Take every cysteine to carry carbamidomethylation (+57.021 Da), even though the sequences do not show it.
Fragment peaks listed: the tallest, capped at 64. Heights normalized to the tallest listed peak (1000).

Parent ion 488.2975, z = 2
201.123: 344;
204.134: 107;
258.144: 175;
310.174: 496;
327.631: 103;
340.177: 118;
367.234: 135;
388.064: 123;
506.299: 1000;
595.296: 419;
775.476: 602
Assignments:
201.123	b2
258.144	b3
310.174	y2
367.234	int GVIP
506.299	y4
775.476	y7
Potential peptides: {"SLGVIPVYK": "98%"}
PTMs: none
Chemical formula: C47H78N10O12
Theoretical neutral mass: 974.5801 Da
Share of listed intensity explained: 76%
From protein: Carbamoyl phosphate synthase large chain (carB, A0ABT6F2T8)
Residues: 518-526
Residues the ladder does not order: S1-L2, V4-I5, P6-V7, Y8-K9

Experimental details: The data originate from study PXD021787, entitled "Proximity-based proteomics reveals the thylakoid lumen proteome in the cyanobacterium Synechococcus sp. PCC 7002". Species in the dataset: Synechococcus sp. and Picosynechococcus sp. PCC 7002. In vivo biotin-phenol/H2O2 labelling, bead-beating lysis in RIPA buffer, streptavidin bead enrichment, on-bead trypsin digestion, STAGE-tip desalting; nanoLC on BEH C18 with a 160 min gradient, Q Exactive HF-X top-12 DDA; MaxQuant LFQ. Conditions of this sample: strain: PCC 7002; material: cells; medium: A+ medium, 37 °C, continuous light; treatment: biotin-phenol 2.5 mM 30 min then H2O2 10 mM 1 min (APEX2 labelling); extract: streptavidin enrichment of biotinylated proteins, on-bead trypsin digest. The peptides come from proteins digested with trypsin. Run on Q Exactive HF-X. Charge deconvolution was applied to those fragments whose charge was readable.